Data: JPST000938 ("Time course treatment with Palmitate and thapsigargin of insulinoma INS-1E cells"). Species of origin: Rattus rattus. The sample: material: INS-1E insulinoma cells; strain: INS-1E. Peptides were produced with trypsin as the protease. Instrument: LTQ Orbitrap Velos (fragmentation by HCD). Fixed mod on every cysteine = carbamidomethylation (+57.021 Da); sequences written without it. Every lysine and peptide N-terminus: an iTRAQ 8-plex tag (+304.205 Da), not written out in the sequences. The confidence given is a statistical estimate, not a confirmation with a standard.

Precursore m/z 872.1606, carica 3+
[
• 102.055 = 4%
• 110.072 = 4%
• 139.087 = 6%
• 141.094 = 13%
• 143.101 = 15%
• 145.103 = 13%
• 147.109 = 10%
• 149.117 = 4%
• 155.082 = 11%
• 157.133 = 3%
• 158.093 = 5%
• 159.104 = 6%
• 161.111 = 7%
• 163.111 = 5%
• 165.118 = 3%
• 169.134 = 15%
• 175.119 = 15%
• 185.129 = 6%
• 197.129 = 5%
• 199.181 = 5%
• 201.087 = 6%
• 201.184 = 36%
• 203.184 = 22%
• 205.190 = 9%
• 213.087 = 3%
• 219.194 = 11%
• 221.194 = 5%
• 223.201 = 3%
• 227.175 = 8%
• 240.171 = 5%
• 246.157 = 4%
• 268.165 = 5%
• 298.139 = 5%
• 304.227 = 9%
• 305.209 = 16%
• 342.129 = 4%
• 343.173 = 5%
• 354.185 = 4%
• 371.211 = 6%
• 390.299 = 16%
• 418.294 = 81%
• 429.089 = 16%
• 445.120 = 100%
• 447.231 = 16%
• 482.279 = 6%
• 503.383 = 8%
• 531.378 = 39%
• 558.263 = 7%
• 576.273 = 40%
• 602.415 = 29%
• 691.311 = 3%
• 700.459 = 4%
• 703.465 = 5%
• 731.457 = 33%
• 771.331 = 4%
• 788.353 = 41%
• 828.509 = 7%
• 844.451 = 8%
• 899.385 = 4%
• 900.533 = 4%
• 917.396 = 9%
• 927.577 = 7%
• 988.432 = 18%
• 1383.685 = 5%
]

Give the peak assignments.
102.055 -> immonium E, 155.082 -> internal-PG, 157.133 -> internal-LA-CO, 158.093 -> y1-NH3, 169.134 -> internal-PV-CO, 175.119 -> y1, 185.129 -> internal-LA, 197.129 -> internal-PV, 201.087 -> internal-AE, 213.087 -> internal-PD, 246.157 -> y2, 268.165 -> internal-PGI, 298.139 -> internal-AEP, 305.209 -> whole tag, 342.129 -> internal-EPD, 343.173 -> y3-NH3, 390.299 -> a1, 418.294 -> b1, 447.231 -> y4, 503.383 -> a2, 531.378 -> b2, 558.263 -> y5-H2O, 576.273 -> y5, 602.415 -> b3, 691.311 -> y6, 700.459 -> internal-PGIK, 703.465 -> a4, 731.457 -> b4, 771.331 -> y7-NH3, 788.353 -> y7, 828.509 -> b5, 844.451 -> y13 2+, 899.385 -> y8-H2O, 900.533 -> internal-PGIKAE, 917.396 -> y8, 927.577 -> b6, 988.432 -> y9

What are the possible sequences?
LLAEPVPGIKAEPDESNAR (prob. 99%)

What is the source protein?
Ubiquitin-conjugating enzyme E2 N (Ube2n, Q9EQX9, Rattus norvegicus), residues 15 to 33; number of other genes with the same peptide: 1.

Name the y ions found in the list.
y1, y2, y4, y5, y6, y7, y8, y9 and y13.